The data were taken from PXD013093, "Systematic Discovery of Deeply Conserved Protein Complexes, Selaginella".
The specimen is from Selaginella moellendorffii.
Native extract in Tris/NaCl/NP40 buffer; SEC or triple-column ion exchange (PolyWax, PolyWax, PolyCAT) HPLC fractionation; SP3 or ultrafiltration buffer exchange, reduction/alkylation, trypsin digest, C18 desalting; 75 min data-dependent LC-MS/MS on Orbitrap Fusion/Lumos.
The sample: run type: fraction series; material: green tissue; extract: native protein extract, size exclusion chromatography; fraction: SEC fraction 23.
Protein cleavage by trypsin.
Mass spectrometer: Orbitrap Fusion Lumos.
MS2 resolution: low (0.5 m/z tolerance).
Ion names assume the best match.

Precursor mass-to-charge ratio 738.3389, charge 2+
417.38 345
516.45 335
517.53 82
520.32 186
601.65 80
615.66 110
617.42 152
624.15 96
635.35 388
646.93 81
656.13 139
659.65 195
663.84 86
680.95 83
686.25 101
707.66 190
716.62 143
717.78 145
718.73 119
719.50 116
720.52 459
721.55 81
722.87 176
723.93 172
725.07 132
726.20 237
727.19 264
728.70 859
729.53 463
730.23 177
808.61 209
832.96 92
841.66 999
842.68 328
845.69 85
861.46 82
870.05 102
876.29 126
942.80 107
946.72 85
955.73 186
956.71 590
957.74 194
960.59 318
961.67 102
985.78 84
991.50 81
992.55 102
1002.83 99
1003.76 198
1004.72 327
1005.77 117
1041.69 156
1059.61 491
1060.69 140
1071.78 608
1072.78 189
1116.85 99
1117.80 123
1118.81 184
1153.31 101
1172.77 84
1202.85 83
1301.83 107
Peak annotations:
- 841.66: y7
- 1071.78: y9
- 956.71: y8
- 1059.61: b10
- 635.35: b6
- 417.38: y3
- 516.45: y4
- 842.68: y7 iso1
- 960.59: b9
- 659.65: y11++
- 957.74: y8 iso1
- 1072.78: y9 iso1
- 520.32: b5
- 617.42: b6-H2O
- 1060.69: b10 iso1
- 615.66: y5
- 1301.83: b12
- 961.67: b9 iso1
- 1172.77: b11
- 1202.85: y10
- 861.46: b8
- 517.53: y4 iso1
Call: GTDMDDPEVVLER
Confidence: 0.99
Could also be: n/a
Modified residues: none
Formula: C60H98N16O25S
Monoisotopic mass: 1474.6610 Da
Precursor mass error: +1.5 ppm
Matched intensity: 46%
Backbone bonds with an ion: 10 of 12
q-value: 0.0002
Neutral mass: 1474.663 Da
Order taken from the database: G1-T2, P7-E8